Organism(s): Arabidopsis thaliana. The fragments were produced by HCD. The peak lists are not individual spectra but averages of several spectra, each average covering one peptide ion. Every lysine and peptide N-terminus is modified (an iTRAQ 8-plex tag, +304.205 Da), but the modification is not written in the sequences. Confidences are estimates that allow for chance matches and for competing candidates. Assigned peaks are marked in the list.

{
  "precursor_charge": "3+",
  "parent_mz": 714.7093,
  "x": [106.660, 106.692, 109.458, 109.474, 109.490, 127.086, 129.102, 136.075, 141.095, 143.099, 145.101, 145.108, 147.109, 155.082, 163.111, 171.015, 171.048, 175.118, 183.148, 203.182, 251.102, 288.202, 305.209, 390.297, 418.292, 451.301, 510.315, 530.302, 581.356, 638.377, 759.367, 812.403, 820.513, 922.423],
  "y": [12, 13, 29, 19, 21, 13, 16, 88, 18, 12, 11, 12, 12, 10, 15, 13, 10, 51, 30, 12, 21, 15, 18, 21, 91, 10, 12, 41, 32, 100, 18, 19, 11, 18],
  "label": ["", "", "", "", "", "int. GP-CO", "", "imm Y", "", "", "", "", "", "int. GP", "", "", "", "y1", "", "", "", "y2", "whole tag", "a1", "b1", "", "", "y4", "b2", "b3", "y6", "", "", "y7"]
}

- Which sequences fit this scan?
  IYGPITGVDYNDNQLR - near certain, 99%

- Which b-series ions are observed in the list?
  b1, b2 and b3.

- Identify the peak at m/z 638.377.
  Identity of m/z 638.377: b3 - the first 3 residues (IYG), charge 1+.

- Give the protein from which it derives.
  Granule-bound starch synthase 1, chloroplastic/amyloplastic (GBSS1, Q9MAQ0), residues 183 to 198.